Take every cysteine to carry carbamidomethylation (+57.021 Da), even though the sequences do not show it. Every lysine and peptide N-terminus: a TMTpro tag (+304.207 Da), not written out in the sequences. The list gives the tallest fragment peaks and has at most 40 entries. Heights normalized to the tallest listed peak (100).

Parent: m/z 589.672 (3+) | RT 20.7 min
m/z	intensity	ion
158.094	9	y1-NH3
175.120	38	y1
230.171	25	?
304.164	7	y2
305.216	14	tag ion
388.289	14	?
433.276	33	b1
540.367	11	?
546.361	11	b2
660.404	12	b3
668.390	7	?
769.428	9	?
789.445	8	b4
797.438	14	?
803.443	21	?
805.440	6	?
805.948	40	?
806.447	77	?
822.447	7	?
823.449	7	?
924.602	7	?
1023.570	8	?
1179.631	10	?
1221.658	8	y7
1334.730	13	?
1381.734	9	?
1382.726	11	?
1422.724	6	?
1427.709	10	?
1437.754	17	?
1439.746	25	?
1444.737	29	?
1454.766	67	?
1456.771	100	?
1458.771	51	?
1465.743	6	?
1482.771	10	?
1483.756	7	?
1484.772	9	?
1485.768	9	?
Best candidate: QLNENKQER
Estimated confidence: near certain
Monoisotopic mass: 1765.9932 Da
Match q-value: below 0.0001
Organism: Mus musculus
Precursor neutral mass: 1765.994 Da

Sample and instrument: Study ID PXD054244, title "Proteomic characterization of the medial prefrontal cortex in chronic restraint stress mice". The sample analysed here came from Mus musculus. Conditions of this sample: material: medial prefrontal cortex. For digestion, trypsin was used. Acquisition instrument: Orbitrap Fusion Lumos.